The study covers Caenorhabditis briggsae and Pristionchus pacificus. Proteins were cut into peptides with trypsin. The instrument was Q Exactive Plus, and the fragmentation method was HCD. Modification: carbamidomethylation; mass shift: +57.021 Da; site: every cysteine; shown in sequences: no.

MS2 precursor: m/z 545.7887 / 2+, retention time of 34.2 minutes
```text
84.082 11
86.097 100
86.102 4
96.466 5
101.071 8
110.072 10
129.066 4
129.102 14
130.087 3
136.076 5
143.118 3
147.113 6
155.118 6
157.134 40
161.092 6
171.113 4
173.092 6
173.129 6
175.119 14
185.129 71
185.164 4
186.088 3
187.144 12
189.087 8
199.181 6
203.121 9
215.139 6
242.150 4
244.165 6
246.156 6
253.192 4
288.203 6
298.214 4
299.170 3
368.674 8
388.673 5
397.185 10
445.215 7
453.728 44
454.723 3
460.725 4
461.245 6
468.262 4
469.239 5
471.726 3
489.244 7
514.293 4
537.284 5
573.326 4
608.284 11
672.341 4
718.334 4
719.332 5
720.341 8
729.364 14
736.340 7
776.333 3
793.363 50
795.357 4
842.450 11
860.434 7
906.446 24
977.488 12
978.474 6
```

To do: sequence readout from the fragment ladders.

The precursor is at m/z 545.7887, its charge is 2+, and its neutral mass is 1089.563 Da.

From the C-terminus, the y series, with water plus one proton (19.018) as its origin:
y1 175.119: +156.101 = R
y2 246.156: +71.037 = A
y4 461.245: +215.089 = a gap, perhaps N + T, or Q + S
y5 608.284: +147.039 = M(+15.99)
y6 736.340: +128.056 = Q
y7 793.363: +57.023 = G
y8 906.446: +113.083 = L/I
y9 977.488: +71.042 = A
Going from the last y ion to the whole peptide (MH+): 113.08 = L/I

In the b series, reading runs from the N-terminus and begins at a proton (1.007):
b2 185.129: +184.122 = a gap, perhaps A + L/I
b3 298.214: +113.085 = L/I

Reading, N- to C-terminus: LALGQM(+15.99)[gap 215.089]AR (unresolved stretches are given as masses). Any L could be I.

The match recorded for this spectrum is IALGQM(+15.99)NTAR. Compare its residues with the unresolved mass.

NT accounts for the 215.089 gap (calc. 215.091).
The whole peptide comes to 1089.560 Da, against 1089.563 measured.

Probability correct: 99%
Peak annotations: immonium L/I 86.10, immonium Q 101.07, int. LG-CO 143.12, a2 157.13, int. LG 171.11, int. TA 173.09, y1 175.12, b2 185.13, int. GQ 186.09, int. ALG 242.15, y2 246.16, b3 298.21, int. LGQ 299.17, y6²⁺ 368.67, y7-NH3²⁺ 388.67, y7²⁺ 397.19, y8-NH3²⁺ 445.22, y8²⁺ 453.73, y4 461.25, y9²⁺ 489.24, y5 608.28, y6-CH4SO 672.34, y6-H2O 718.33, y7-CH4SO 729.36, y6 736.34, y7-NH3 776.33, y7 793.36, y8-CH4SO 842.45, y8 906.45, y9 977.49